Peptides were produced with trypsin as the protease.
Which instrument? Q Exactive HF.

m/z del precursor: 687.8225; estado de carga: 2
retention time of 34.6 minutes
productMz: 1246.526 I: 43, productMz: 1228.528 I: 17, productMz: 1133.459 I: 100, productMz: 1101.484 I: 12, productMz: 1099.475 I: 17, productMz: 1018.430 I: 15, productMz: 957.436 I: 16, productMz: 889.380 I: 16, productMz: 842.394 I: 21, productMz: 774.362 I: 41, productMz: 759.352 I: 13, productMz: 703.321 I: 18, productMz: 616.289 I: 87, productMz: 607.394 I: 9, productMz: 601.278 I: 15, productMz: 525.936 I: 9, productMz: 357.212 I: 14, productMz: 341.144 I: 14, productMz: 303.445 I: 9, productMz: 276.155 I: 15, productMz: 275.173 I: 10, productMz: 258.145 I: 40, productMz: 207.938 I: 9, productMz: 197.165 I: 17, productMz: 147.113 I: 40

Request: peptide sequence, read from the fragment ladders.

The precursor sits at m/z 687.8225 with charge 2+, so the neutral mass is 1373.630 Da.

Series: y; read from: C-terminus; start: water plus a proton (19.018):
y1 147.113: +128.095 = K
y2 276.155: +129.042 = E
y(n) 616.289: +340.134 = an open gap
y(n) 703.321: +87.032 = S
y(n) 774.362: +71.041 = A
y(n) 889.380: +115.018 = D
y(n) 1018.430: +129.050 = E
y(n) 1133.459: +115.029 = D
y(n) 1246.526: +113.067 = L/I
The whole peptide (MH+) lies 128.11 above the last y ion, matching K

Stepping through the b ions from the N-terminus, beginning from a proton (1.007):
b(n) 357.212: +356.205 = an open gap
b(n) 601.278: +244.066 = a gap that fits D + E (order open)
b(n) 759.352: +158.074 = a gap that fits A + S, or G + T (order open)
b(n) 1099.475: +340.123 = an open gap
b(n) 1228.528: +129.053 = E
Difference between MH+ less water and the last b ion: 128.10 = K

Sequence with mass gaps: KLDEDAS{340.123}EK. Each L may be isoleucine.

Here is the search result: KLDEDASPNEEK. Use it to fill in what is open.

The gap of 340.123 is PNE, calculated 340.138.
Whole peptide: calculated 1373.631 Da, measured 1373.630.

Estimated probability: 99%
Fragment ions: 147.113 y1 | 276.155 y2 | 616.289 y5 | 703.321 y6 | 774.362 y7 | 889.380 y8 | 1018.430 y9 | 1133.459 y10 | 1246.526 y11 | 357.212 b3 | 601.278 b5 | 759.352 b7 | 1099.475 b10 | 1228.528 b11 | 258.145 y2-H2O | 341.144 int PNE